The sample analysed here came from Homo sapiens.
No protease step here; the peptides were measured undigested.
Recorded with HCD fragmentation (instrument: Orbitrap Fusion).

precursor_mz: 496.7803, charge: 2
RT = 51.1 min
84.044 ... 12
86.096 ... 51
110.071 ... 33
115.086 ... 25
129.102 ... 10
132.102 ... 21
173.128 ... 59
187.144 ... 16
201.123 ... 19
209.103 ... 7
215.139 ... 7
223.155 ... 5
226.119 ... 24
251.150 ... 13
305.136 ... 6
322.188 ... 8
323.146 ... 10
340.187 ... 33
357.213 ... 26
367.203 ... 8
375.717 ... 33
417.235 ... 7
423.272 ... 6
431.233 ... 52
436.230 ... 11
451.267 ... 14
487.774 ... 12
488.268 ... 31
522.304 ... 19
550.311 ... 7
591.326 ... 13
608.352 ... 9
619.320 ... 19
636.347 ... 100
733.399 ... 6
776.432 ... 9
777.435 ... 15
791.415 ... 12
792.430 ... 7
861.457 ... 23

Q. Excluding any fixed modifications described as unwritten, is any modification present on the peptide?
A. No, none.

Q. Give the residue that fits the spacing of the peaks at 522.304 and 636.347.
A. A gap of 114.043 fits asparagine (N), residue mass 114.043.

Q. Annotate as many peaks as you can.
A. 84.044 (Q-NH3 immonium), 86.096 (L/I immonium), 110.071 (H immonium), 132.102 (y1), 173.128 (a2), 201.123 (b2), 209.103 (internal HA), 223.155 (internal LH-CO), 226.119 (internal PQ), 251.150 (internal LH), 322.188 (internal LHA), 323.146 (internal HAN), 340.187 (y3-NH3), 357.213 (y3), 367.203 (b7^2+), 423.272 (a4), 431.233 (b8^2+), 436.230 (internal LHAN), 451.267 (b4), 487.774 (prec-H2O^2+), 488.268 (prec-NH3^2+), 522.304 (b5), 608.352 (a6), 619.320 (b6-NH3), 636.347 (b6), 733.399 (b7), 792.430 (y7), 861.457 (b8)

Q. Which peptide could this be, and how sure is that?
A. SILHANPQL, 99%

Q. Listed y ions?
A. y1, y3 and y7.

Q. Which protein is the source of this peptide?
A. Histone acetyltransferase p300 (EP300, Q09472), residues 2072 to 2080.